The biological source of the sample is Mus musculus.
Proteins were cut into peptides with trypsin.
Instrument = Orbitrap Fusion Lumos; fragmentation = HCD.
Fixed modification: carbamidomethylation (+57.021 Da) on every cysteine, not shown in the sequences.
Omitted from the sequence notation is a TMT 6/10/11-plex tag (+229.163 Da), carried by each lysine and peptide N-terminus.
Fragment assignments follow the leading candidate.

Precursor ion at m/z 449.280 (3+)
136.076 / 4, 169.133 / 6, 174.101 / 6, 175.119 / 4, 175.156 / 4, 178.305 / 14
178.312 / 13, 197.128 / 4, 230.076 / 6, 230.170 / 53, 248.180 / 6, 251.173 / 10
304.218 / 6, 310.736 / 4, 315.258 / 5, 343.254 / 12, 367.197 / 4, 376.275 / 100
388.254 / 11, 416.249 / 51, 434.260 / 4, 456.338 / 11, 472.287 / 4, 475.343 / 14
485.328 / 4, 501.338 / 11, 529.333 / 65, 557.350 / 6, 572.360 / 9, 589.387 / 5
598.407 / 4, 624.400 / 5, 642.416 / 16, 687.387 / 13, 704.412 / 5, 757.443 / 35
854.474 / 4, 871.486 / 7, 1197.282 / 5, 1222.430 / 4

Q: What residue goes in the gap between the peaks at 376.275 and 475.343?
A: Observed 99.068, residue mass 99.068, matched to valine (V).

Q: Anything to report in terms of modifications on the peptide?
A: No reportable modification.

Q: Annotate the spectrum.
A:
- y1, 376.275
- y2, 475.343
- y3, 589.387
- y4, 704.412
- b1, 416.249
- b2, 529.333
- b3, 642.416
- b4, 757.443
- b5, 871.486
- y3-NH3, 572.360
- y4-NH3, 687.387
- b3-H2O, 624.400
- a1, 388.254
- a2, 501.338
- internal-DN, 230.076
- intact tag, 230.170

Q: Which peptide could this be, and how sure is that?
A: WLLDNVK (high, 99%)

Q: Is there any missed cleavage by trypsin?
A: No, none.

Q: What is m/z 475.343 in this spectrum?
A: The ion y2 gives the peak at m/z 475.343; it corresponds to the last 2 residues (VK), charge 1+.

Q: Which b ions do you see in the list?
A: b1, b2, b3, b4 and b5.

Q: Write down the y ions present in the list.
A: y1, y2, y3 and y4.